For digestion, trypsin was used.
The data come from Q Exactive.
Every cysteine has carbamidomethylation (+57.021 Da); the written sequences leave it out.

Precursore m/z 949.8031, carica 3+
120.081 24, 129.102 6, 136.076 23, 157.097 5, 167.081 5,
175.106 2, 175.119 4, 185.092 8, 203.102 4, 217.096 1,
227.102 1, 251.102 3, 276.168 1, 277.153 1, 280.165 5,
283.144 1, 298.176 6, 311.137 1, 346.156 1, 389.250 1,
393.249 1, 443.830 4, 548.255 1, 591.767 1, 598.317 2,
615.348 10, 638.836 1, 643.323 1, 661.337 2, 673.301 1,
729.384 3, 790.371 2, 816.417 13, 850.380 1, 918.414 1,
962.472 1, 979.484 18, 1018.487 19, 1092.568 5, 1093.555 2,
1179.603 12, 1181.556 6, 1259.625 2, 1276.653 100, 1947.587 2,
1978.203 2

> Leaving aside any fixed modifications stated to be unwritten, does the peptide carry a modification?
No modification to report.

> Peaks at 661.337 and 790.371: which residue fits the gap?
The match is glutamate (E): gap 129.034, residue mass 129.043.

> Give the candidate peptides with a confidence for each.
{"TTGCKIEIDYFSGVPSLYSNPELTR": 0.99}

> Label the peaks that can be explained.
mz,ion
175.119,y1 +R
276.168,y2 +T
389.250,y3 +L
615.348,y5 +PE
729.384,y6 +N
816.417,y7 +S
979.484,y8 +Y
1092.568,y9 +L
1179.603,y10 +S
1276.653,y11 +P
638.836,y11++
203.102,b2 +TT
548.255,b5 +GCK
661.337,b6 +I
790.371,b7 +E
1018.487,b9 +ID
1181.556,b10 +Y
598.317,y5-NH3
962.472,y8-NH3
1259.625,y11-NH3
185.092,b2-H2O
643.323,b6-H2O
175.106,a2
129.102,int GV-CO
157.097,int GV
227.102,int PE
251.102,int YS
277.153,int LY
280.165,int PSL-H2O
283.144,int YF-CO
298.176,int PSL
311.137,int YF
346.156,int GCK
120.081,immonium F
136.076,immonium Y

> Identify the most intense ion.
The peak at m/z 1276.653 is y11: the last 11 residues (PSLYSNPELTR), charge 1+.

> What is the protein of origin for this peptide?
Amidohydrolase (FUT82_09430, A0AAE6ITY8, Treponema phagedenis), residues 280 to 304 (not unique: other genes encoding it, 1).

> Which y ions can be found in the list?
y1, y2, y3, y5, y6, y7, y8, y9, y10 and y11.

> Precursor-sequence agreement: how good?
The computed m/z is 949.8005; the error is therefore +2.7 ppm.